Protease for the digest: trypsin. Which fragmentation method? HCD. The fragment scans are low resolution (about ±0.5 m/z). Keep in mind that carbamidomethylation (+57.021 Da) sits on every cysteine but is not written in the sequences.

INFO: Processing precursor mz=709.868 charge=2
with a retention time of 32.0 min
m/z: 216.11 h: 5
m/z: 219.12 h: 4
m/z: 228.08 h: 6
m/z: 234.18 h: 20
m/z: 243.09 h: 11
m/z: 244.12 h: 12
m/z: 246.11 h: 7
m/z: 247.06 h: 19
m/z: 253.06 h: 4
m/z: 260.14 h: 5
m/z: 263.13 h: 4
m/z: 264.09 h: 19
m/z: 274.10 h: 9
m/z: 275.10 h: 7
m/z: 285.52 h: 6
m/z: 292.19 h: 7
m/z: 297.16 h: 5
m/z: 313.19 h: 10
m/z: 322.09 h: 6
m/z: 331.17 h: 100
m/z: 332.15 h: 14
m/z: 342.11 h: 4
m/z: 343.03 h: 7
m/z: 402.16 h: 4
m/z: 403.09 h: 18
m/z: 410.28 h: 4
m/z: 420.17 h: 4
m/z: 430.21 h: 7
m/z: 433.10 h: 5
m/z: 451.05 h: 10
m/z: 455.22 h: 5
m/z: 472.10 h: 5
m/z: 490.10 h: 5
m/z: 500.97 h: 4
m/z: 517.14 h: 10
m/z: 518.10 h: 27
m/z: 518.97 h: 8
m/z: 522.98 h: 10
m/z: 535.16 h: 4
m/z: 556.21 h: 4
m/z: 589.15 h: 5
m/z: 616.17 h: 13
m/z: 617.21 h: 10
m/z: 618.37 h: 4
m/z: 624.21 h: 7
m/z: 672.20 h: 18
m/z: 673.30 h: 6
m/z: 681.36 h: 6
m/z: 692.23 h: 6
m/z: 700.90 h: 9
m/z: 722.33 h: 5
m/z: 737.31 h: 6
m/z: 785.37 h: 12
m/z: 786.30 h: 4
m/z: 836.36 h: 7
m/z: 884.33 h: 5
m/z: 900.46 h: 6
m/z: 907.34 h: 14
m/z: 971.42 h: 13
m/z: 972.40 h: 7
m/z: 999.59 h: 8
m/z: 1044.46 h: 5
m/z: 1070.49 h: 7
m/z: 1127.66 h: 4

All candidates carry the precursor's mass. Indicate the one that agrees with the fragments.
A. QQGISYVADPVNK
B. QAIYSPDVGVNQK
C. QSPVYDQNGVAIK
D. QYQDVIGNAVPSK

Candidate D. How many b and y ions match? 1 for A, 3 for B, 5 for C and 12 for D.

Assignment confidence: firm
Fragment assignments: y2 = 234.18, y3 = 331.17, y4 = 430.21, y7 = 672.20, y8 = 785.37, y10 = 999.59, y11 = 1127.66, b2 = 292.19, b3 = 420.17, b4 = 535.16, y2-H2O = 216.11, y3-H2O = 313.19, b2-H2O = 274.10, b3-H2O = 402.16, b3-NH3 = 403.09, b4-H2O = 517.14, b4-NH3 = 518.10, b5-H2O = 616.17, b8-H2O = 900.46, b9-H2O = 971.42, b10-H2O = 1070.49, a2 = 264.09, p-H2O(2+) = 700.90, b4-NH3+i = 518.97, y7+i = 673.30